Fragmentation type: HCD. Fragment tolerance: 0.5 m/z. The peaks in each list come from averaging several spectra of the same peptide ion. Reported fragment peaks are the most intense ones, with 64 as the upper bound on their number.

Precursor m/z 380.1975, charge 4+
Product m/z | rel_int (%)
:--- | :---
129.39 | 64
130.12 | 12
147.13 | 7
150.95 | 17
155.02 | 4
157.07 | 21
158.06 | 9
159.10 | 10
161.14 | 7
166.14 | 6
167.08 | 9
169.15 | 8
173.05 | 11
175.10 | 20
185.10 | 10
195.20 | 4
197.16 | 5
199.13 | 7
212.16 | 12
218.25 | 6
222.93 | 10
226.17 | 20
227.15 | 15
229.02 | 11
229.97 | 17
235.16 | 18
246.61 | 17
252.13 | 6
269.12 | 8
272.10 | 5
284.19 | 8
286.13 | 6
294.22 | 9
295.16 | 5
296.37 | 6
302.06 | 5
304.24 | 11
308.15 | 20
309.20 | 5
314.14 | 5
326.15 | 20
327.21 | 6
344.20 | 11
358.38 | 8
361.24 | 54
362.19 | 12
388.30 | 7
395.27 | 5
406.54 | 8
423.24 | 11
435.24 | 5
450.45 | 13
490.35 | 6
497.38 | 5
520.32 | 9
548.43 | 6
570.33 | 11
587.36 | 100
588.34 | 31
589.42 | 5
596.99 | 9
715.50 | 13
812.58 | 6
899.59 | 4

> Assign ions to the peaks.
157.07 (y1-H2O+), 159.10 (imm. W), 161.14 (a2+), 175.10 (y1+), 212.16 (b4++), 294.22 (y4++), 308.15 (b3-H2O+), 326.15 (b3+), 344.20 (y2-NH3+), 358.38 (y5++), 361.24 (y2+), 362.19 (y2+ isotope), 395.27 (a4+), 423.24 (b4+), 450.45 (y7++), 490.35 (y3+), 520.32 (b5+), 548.43 (y9++), 570.33 (y4-NH3+ or b11-H2O++), 587.36 (y4+), 588.34 (y4+ isotope), 596.99 (y10++), 715.50 (y5+), 812.58 (y6+), 899.59 (y7+)

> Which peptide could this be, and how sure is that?
GMHPPVSPKPEWR
Posterior probability: 99%

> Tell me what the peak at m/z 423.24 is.
m/z 423.24 is identified as b4+, representing the first 4 residues (GMHP), charge 1+.

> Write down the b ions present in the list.
b3, b4 and b5.